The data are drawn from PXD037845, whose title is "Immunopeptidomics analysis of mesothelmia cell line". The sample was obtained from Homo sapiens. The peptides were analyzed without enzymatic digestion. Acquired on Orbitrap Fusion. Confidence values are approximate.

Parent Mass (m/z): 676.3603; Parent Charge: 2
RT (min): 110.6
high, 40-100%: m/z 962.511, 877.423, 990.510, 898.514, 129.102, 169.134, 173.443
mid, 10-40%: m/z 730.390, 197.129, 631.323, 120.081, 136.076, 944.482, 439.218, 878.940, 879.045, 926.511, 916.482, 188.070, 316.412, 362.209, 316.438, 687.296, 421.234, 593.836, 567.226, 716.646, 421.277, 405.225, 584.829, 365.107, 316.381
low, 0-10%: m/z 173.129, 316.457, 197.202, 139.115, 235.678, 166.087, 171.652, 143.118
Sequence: RTFPEVM[Oxidation]IPVF (secure, 99%)
Modified residues: oxidation on M7 | Formula: C64H98N14O16S | Mass error: +4.0 ppm | Intensity explained: 44% | Backbone bonds with an ion: 6 of 10 | Protein: Ubiquitin conjugation factor E4 A (UBE4A, Q14139) | Position in protein: 263-273 | Organism: Homo sapiens | Stretches of unproven order: R1-F3, P4-E5, P9-V10
Explained peaks: imm(F) (120.081); y(1) (166.087); y(3) (362.209); b(3) (405.225); b(7)++ (439.218); b(5) (631.323); b(6) (730.390); b(7) (877.423); b(8)-CH4SO (926.511); a(8) (962.511); b(8) (990.510)